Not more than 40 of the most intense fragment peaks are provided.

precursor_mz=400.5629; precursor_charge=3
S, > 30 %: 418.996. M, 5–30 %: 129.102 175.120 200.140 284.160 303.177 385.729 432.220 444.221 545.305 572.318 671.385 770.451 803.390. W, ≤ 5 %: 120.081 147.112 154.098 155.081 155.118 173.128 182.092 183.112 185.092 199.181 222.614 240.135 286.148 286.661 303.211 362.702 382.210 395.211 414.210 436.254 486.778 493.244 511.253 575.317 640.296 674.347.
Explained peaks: y1 175.120 | y4 444.221 | y4++ 222.614 | y5 572.318 | y5++ 286.661 | y6 671.385 | y7 770.451 | y7++ 385.729 | y8++ 436.254 | y9++ 486.778 | a2 200.140
Call: NITTVVKPGN(deam)R
ID confidence: 98%
Next best: -
Error: -0.1 ppm | Share of listed intensity explained: 33% | Source protein: Pyruvate kinase (LOC113500423, A0A7E5W8P4) | Position in protein: 168-178 | Taxon: Trichoplusia ni | Measured neutral mass: 1198.667 Da | Stretches of unproven order: N1-I2, P8-N10

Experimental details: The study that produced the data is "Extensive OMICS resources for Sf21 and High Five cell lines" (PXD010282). The study's record names Spodoptera frugiperda and Trichoplusia ni. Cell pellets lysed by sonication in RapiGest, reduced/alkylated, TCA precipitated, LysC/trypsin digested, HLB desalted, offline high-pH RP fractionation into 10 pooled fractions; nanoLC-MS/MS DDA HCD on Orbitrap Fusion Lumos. The sample: strain: High Five; material: cells; extract: tryptic peptides, high pH reversed-phase prefractionated; method: MaxQuant Andromeda peak list, HCD FTMS. Digested with trypsin. Where isotope peaks gave a fragment's charge, it was converted to its singly charged m/z.